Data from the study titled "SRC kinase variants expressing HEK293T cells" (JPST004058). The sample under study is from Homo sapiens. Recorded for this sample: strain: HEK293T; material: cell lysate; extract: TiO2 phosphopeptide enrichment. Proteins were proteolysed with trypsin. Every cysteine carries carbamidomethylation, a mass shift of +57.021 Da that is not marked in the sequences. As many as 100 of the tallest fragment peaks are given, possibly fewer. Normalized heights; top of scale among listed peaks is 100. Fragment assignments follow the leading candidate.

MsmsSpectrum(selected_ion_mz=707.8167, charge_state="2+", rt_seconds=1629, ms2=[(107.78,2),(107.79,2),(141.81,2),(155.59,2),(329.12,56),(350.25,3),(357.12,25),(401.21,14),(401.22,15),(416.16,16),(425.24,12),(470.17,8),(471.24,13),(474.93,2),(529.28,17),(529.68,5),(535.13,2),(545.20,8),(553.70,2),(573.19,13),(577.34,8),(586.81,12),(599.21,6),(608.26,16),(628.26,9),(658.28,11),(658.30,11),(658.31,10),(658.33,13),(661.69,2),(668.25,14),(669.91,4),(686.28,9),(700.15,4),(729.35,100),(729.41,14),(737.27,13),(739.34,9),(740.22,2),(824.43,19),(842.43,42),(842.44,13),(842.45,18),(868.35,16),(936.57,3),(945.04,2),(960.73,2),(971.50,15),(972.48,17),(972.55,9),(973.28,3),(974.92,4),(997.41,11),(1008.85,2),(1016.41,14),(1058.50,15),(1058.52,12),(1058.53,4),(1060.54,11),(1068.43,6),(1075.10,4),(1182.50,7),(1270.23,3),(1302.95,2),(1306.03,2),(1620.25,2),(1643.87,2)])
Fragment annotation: 401.21 is y3, 658.31 is y5, 729.35 is y6, 842.43 is y7, 1058.50 is y9, 357.12 is b2, 573.19 is b4, 686.28 is b5, 824.43 is y7-18, 868.35 is b7-18, 329.12 is a2, 416.16 is a3, 545.20 is a4, 658.28 is a5
Call: Y(ph)LSELAEQPER
Estimated confidence: 99%
Calculated monoisotopic mass: 1413.6177 Da | Precursor error: +0.8 ppm | Bond coverage: 5 of 10 | From protein: Histone acetyltransferase KAT8 (KAT8, Q9H7Z6) | Location: 126-136 | Protein's organism: Homo sapiens | Neutral mass: 1413.619 Da